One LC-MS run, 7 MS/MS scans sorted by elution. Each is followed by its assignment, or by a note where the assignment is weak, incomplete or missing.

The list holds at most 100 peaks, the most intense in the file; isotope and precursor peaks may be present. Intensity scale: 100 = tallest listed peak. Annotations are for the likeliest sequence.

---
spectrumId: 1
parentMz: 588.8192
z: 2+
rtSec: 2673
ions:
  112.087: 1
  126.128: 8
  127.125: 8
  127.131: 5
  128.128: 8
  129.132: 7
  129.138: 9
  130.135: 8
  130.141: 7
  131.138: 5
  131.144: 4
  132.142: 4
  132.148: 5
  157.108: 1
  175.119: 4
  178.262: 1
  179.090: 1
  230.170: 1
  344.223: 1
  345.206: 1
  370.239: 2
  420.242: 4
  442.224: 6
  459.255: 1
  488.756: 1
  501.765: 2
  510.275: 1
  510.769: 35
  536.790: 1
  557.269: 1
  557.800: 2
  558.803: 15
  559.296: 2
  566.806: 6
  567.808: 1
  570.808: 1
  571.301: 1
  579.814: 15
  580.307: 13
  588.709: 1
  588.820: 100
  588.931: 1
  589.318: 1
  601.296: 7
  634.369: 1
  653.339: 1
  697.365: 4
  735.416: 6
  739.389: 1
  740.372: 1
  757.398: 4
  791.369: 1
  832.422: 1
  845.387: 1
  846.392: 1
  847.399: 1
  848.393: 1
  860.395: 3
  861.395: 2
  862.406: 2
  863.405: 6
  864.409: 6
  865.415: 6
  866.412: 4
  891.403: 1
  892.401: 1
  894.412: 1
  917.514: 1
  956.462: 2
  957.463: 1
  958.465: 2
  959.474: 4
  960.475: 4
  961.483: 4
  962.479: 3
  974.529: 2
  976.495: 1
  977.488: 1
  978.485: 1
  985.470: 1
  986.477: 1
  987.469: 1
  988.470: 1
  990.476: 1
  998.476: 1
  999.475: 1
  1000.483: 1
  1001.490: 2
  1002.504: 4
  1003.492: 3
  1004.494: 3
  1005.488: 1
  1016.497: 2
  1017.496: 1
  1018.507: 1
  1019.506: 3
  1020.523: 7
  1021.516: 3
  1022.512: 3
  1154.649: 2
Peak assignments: {"588.820": "precursor(2+)", "579.814": "precursor-H2O(2+)", "580.307": "precursor-NH3(2+)", "129.138": "reporter ion", "127.125": "reporter ion", "130.135": "reporter ion", "128.128": "reporter ion", "126.128": "reporter ion", "129.132": "reporter ion", "130.141": "reporter ion", "735.416": "y7", "442.224": "b1", "131.138": "reporter ion", "127.131": "reporter ion", "132.148": "reporter ion", "132.142": "reporter ion", "131.144": "reporter ion", "175.119": "y1", "157.108": "y1-H2O", "634.369": "y6", "112.087": "imm R-NH3", "832.422": "b5", "589.318": "precursor(2+) M+1"}
Possible identities:
#1 [+304.2071]-DTFAALGR and a sodium ion in place of a proton (+21.982 Da), position not fixed by the fragments (medium)

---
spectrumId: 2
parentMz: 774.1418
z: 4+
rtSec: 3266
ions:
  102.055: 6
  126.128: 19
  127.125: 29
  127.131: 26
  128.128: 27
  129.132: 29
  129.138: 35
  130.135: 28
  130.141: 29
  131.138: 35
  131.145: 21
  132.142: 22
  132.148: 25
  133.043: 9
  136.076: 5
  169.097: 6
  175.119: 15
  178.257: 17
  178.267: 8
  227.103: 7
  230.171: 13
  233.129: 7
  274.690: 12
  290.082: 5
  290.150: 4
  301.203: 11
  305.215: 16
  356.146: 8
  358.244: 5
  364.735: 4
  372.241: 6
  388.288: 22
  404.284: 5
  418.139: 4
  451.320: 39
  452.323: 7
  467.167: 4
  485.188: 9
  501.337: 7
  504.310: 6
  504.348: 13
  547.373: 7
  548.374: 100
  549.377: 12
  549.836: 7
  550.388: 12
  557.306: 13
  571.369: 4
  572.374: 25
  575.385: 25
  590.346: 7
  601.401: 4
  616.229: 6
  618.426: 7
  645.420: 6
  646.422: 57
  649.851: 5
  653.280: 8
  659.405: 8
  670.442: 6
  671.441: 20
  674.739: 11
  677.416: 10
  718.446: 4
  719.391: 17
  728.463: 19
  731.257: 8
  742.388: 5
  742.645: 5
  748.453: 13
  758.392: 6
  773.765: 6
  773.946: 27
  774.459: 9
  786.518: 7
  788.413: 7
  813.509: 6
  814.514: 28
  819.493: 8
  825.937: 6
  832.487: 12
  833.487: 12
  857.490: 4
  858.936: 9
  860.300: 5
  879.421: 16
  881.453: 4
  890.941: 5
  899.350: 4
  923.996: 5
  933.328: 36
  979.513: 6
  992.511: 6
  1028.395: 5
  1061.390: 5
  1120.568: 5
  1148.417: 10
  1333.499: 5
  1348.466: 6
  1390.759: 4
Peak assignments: {"548.374": "y2", "646.422": "b4", "451.320": "y1", "129.138": "reporter ion", "131.138": "reporter ion", "129.132": "reporter ion", "130.141": "reporter ion", "127.125": "reporter ion", "814.514": "b6", "130.135": "reporter ion", "128.128": "reporter ion", "127.131": "reporter ion", "132.148": "reporter ion", "575.385": "b3", "132.142": "reporter ion", "131.145": "reporter ion", "126.128": "reporter ion", "305.215": "tag ion", "504.348": "b2", "748.453": "y4", "274.690": "y2(2+)", "549.377": "y2 M+1", "677.416": "y3", "133.043": "imm C(cam)", "485.188": "int(PEEE)", "819.493": "y5", "659.405": "y3-H2O", "653.280": "int(PAPEEE)", "356.146": "int(PEE)", "731.257": "int(PEEEMD)", "618.426": "a4", "452.323": "y1 M+1", "786.518": "a6", "616.229": "int(PEEEM)", "102.055": "imm E", "372.241": "b5(2+)", "649.851": "b10(2+)", "418.139": "int(C[+57.0215]EQ)"}
Possible identities:
#1 K[+304.2071]AAAPAPEEEMDEC[+57.0215]EQALAAEPK[+304.2071] (fairly high)

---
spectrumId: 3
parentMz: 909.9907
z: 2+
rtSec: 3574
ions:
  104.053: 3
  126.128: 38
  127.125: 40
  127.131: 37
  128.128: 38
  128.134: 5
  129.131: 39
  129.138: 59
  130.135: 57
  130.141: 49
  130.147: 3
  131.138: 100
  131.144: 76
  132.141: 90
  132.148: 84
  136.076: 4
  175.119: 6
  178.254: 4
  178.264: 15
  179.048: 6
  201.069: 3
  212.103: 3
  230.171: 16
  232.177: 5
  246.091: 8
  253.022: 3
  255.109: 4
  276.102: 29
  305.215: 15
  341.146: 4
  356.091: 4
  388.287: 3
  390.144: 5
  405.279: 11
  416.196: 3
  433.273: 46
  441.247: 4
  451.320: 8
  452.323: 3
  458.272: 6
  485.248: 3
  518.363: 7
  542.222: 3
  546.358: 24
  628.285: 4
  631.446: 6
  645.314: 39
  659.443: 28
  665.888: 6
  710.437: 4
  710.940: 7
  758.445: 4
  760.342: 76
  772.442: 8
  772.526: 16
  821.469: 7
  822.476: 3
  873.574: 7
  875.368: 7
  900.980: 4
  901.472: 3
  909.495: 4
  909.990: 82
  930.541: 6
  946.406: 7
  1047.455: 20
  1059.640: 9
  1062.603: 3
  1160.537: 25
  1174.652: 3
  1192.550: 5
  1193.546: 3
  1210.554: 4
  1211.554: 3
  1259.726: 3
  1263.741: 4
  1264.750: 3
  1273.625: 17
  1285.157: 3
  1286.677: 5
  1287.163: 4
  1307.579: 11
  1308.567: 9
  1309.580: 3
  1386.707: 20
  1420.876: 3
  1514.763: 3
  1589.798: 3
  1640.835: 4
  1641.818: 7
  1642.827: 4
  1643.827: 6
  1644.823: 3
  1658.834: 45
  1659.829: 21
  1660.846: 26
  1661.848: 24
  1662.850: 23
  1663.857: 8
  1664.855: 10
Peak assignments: {"131.138": "reporter ion", "132.141": "reporter ion", "132.148": "reporter ion", "909.990": "precursor(2+)", "760.342": "y6", "131.144": "reporter ion", "129.138": "reporter ion", "130.135": "reporter ion", "130.141": "reporter ion", "433.273": "b1", "127.125": "reporter ion", "129.131": "reporter ion", "645.314": "y5", "128.128": "reporter ion", "126.128": "reporter ion", "127.131": "reporter ion", "276.102": "y2", "659.443": "b3", "1160.537": "y10", "546.358": "b2", "1386.707": "y12", "1047.455": "y9", "1273.625": "y11", "772.526": "b4", "305.215": "tag ion", "405.279": "a1", "1059.640": "b7", "772.442": "b11(2+)", "946.406": "y8", "875.368": "y7", "518.363": "a2", "873.574": "b5", "665.888": "b9(2+)", "179.048": "y1", "631.446": "a3", "128.134": "reporter ion", "390.144": "y3", "628.285": "y5-NH3", "900.980": "precursor-H2O(2+)", "130.147": "reporter ion", "212.103": "int(NP)", "485.248": "int(DRVN)"}
Possible identities:
#1 [+304.2071]-QLLLTADDRVNPC[+57.0215] (high)

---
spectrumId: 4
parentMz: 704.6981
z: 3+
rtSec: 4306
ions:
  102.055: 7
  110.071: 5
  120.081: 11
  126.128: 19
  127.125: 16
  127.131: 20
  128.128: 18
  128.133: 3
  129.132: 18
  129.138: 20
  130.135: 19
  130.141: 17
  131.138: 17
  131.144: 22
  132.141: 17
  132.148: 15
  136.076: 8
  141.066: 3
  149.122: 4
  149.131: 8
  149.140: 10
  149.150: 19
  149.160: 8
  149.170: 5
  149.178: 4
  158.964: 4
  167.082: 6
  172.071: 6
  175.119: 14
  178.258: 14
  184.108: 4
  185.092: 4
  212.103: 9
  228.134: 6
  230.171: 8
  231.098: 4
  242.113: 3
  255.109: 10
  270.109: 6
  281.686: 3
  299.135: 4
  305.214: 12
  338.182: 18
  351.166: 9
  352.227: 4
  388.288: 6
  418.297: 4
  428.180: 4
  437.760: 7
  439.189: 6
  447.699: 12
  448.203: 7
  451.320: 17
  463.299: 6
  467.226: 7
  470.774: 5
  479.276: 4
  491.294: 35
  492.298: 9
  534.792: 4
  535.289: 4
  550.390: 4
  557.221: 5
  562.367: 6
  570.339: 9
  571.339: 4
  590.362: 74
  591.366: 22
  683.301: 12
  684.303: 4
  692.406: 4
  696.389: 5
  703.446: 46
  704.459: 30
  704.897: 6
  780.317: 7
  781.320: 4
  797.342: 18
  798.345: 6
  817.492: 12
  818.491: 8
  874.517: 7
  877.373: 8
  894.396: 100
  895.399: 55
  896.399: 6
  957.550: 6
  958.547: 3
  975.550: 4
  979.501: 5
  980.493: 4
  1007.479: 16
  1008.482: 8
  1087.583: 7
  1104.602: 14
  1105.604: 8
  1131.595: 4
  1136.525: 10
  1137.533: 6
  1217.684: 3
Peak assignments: {"894.396": "y7", "590.362": "b2", "895.399": "y7 M+1", "491.294": "b1", "131.144": "reporter ion", "591.366": "b2 M+1", "127.131": "reporter ion", "129.138": "reporter ion", "130.135": "reporter ion", "126.128": "reporter ion", "797.342": "y6", "128.128": "reporter ion", "129.132": "reporter ion", "338.182": "y2", "131.138": "reporter ion", "130.141": "reporter ion", "132.141": "reporter ion", "127.125": "reporter ion", "1007.479": "y8", "132.148": "reporter ion", "1104.602": "b7", "175.119": "y1", "817.492": "b4", "447.699": "y7(2+)", "305.214": "tag ion", "683.301": "y5", "1136.525": "y9", "212.103": "int(PN)", "492.298": "b1 M+1", "1105.604": "b7 M+1", "877.373": "y7-NH3", "1008.482": "y8 M+1", "136.076": "imm Y", "818.491": "b4 M+1", "448.203": "y7(2+) M+1", "467.226": "y3", "1087.583": "b7-NH3", "874.517": "b5", "102.055": "imm E", "780.317": "y6-NH3", "562.367": "a2", "957.550": "b6-H2O", "463.299": "a1", "228.134": "int(LN)", "1137.533": "y9 M+1", "439.189": "y7-NH3(2+)", "798.345": "y6 M+1", "896.399": "y7 M+2", "172.071": "int(NG)", "557.221": "int(PNSEE)", "231.098": "int(TE)", "975.550": "b6", "684.303": "y5 M+1", "184.108": "int(PN-CO)", "299.135": "int(PNS)", "781.320": "y6-NH3 M+1", "428.180": "int(PNSE)", "1217.684": "b8", "128.133": "reporter ion", "958.547": "b6-H2O M+1"}
Possible identities:
#1 [+304.2071]-WVLNGTELPNSEEYR as its M+1 isotope (high)

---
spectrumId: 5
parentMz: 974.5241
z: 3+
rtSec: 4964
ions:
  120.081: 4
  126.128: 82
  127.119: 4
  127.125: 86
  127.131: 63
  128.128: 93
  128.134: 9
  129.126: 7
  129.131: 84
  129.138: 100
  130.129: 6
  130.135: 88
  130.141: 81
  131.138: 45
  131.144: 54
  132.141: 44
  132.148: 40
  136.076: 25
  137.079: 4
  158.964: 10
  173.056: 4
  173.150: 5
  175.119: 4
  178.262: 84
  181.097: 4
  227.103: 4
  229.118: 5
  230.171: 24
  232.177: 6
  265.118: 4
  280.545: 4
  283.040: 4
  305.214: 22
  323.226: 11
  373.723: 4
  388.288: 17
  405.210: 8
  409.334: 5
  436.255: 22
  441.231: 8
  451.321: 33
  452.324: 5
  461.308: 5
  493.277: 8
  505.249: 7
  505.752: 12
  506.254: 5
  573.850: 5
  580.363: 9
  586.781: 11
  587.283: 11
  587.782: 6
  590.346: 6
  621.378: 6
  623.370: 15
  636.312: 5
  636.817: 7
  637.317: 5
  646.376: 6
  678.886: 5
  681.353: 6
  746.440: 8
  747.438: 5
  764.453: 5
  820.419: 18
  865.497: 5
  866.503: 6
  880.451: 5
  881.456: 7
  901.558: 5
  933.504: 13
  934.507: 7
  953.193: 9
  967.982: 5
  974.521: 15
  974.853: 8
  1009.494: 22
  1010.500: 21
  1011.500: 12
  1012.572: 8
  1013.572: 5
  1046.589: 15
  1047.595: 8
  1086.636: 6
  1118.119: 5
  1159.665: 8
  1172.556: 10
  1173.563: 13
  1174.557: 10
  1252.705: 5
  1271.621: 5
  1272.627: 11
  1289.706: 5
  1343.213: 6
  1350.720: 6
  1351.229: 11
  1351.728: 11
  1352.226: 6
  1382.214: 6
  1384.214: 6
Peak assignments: {"129.138": "reporter ion", "128.128": "reporter ion", "130.135": "reporter ion", "127.125": "reporter ion", "129.131": "reporter ion", "126.128": "reporter ion", "130.141": "reporter ion", "127.131": "reporter ion", "131.144": "reporter ion", "131.138": "reporter ion", "132.141": "reporter ion", "132.148": "reporter ion", "451.321": "y1", "436.255": "b1", "305.214": "tag ion", "820.419": "b5", "623.370": "y3", "1046.589": "b7", "933.504": "b6", "128.134": "reporter ion", "1047.595": "b7 M+1", "493.277": "b2", "1159.665": "b8", "881.456": "y9(2+)", "934.507": "b6 M+1", "129.126": "reporter ion", "621.378": "y5(2+)", "130.129": "reporter ion", "678.886": "y6(2+)", "452.324": "y1 M+1", "127.119": "reporter ion"}
Possible identities:
#1 [+304.2071]-MGPTELLIEM[+15.9949]EDWK[+304.2071]GDK[+304.2071] as its M+1 isotope (high)

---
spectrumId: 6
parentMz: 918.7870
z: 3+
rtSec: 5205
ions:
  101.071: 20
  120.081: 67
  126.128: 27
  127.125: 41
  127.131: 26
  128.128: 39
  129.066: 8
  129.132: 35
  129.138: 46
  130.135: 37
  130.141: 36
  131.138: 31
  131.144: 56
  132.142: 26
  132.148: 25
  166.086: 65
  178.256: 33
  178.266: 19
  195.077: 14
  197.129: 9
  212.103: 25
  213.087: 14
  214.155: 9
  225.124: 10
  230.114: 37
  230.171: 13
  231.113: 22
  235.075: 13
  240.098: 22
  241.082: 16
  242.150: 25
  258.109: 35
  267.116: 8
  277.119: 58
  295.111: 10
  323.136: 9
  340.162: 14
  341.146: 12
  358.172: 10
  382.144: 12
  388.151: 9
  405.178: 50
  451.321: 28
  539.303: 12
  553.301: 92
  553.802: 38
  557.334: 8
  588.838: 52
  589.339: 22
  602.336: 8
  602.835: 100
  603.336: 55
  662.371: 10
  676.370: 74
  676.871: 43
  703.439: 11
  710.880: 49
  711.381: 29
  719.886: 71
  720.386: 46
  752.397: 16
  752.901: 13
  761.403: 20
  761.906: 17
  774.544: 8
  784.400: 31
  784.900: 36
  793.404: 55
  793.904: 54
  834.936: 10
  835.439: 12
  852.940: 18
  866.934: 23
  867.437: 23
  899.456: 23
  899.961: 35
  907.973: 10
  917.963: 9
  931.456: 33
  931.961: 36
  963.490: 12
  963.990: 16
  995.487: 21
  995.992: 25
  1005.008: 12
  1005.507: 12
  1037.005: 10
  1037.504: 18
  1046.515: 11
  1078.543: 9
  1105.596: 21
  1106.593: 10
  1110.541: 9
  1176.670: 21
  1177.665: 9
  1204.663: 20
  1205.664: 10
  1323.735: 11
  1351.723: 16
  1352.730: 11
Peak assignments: {"602.835": "b9(2+)", "553.301": "b8(2+)", "676.370": "b10(2+)", "719.886": "b11(2+)", "120.081": "imm F", "166.086": "y1", "277.119": "y2-H2O", "131.144": "reporter ion", "793.404": "b12(2+)", "603.336": "b9(2+) M+1", "793.904": "b12(2+) M+1", "405.178": "y3-H2O", "710.880": "b11-H2O(2+)", "129.138": "reporter ion", "720.386": "b11(2+) M+1", "676.871": "b10(2+) M+1", "127.125": "reporter ion", "128.128": "reporter ion", "553.802": "b8(2+) M+1", "130.135": "reporter ion", "230.114": "int(QT)", "931.961": "b14(2+) M+1", "784.900": "b12-H2O(2+) M+1", "130.141": "reporter ion", "258.109": "int(EQ)", "129.132": "reporter ion", "931.456": "b14(2+)", "784.400": "b12-H2O(2+)", "131.138": "reporter ion", "711.381": "b11-H2O(2+) M+1", "126.128": "reporter ion", "127.131": "reporter ion", "132.142": "reporter ion", "995.992": "b15(2+) M+1", "132.148": "reporter ion", "242.150": "int(QI)", "212.103": "int(QT-H2O)", "866.934": "b13(2+)", "867.437": "b13(2+) M+1", "240.098": "int(EQ-H2O)", "1105.596": "b8", "1176.670": "a9", "995.487": "b15(2+)", "1204.663": "b9", "101.071": "imm Q", "1037.504": "b16-NH3(2+)", "1351.723": "b10", "340.162": "int(QTQ-H2O)", "235.075": "int(SM[+15.9949])", "382.144": "int(FSM[+15.9949])", "703.439": "b3", "1323.735": "a10", "1352.730": "b10 M+1", "1106.593": "b8 M+1", "1205.664": "b9 M+1", "295.111": "int(M[+15.9949]F)", "358.172": "int(QTQ)", "1037.005": "b16-H2O(2+)", "1177.665": "a9 M+1", "214.155": "int(QI-CO)", "267.116": "int(M[+15.9949]F-CO)"}
Possible identities:
#1 [+304.2071]-RIEGGSSNVFSM[+15.9949]FEQTQIQEF (high)

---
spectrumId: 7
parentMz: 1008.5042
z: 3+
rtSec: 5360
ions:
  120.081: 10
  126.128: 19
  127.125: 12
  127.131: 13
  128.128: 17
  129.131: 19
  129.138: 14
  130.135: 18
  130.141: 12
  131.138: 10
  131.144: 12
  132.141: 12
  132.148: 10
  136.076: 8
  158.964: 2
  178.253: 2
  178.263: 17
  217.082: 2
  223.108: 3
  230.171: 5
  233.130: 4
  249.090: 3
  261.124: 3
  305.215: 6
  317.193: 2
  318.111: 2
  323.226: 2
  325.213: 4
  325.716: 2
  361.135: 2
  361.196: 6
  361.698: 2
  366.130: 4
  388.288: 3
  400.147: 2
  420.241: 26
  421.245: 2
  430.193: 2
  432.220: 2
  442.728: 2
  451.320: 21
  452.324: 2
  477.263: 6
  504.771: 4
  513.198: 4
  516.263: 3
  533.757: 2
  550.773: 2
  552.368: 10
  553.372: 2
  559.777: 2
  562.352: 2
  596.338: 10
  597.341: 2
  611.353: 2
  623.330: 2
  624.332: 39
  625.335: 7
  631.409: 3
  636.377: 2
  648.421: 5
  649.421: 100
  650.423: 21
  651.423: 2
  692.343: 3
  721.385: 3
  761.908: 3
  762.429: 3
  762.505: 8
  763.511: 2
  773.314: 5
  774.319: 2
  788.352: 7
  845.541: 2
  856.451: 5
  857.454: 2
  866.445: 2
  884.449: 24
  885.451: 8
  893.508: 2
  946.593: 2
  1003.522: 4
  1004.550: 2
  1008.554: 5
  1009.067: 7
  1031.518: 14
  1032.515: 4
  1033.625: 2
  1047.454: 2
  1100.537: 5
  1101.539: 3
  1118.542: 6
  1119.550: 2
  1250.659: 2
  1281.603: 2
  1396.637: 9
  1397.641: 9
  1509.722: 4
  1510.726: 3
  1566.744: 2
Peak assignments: {"649.421": "y3", "624.332": "b3", "420.241": "b1", "884.449": "b5", "650.423": "y3 M+1", "451.320": "y1", "126.128": "reporter ion", "129.131": "reporter ion", "130.135": "reporter ion", "128.128": "reporter ion", "129.138": "reporter ion", "1031.518": "b6", "127.131": "reporter ion", "130.141": "reporter ion", "127.125": "reporter ion", "131.144": "reporter ion", "132.141": "reporter ion", "596.338": "a3", "131.138": "reporter ion", "552.368": "y2", "120.081": "imm F", "132.148": "reporter ion", "1396.637": "b9", "1397.641": "b9 M+1", "885.451": "b5 M+1", "762.505": "y4", "136.076": "imm Y", "625.335": "b3 M+1", "1118.542": "b7", "477.263": "b2", "305.215": "tag ion", "1100.537": "b7-H2O", "773.314": "int(PYFSYD)", "856.451": "a5", "1003.522": "a6", "513.198": "int(FSYD)", "1032.515": "b6 M+1", "325.213": "y3(2+)", "1509.722": "b10", "233.130": "int(PY-CO)", "366.130": "int(SYD)", "249.090": "int(TM[+15.9949])", "721.385": "b4", "1101.539": "b7-H2O M+1", "631.409": "y3-H2O", "1510.726": "b10 M+1", "261.124": "int(PY)", "763.511": "y4 M+1", "845.541": "y5-CH4SO", "1119.550": "b7 M+1", "452.324": "y1 M+1", "217.082": "int(DT)", "1281.603": "b8", "361.135": "int(SGDT)", "946.593": "y6-CH4SO", "774.319": "int(PYFSYD) M+1", "651.423": "y3 M+2", "597.341": "a3 M+1", "1033.625": "y7-CH4SO", "553.372": "y2 M+1", "857.454": "a5 M+1", "866.445": "b5-H2O", "325.716": "y3(2+) M+1", "421.245": "b1 M+1", "1566.744": "b11"}
Possible identities:
#1 [+304.2071]-N[+0.9840]GFPYFSYDLGSGDTSTM[+15.9949]IPTK[+304.2071] (high)

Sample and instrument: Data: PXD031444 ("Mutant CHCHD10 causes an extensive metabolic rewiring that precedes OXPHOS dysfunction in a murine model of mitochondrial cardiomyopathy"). Sample: Mus musculus. Sample details: material: heart. Proteolysis was carried out with trypsin. Acquisition: HCD on Orbitrap Fusion Lumos.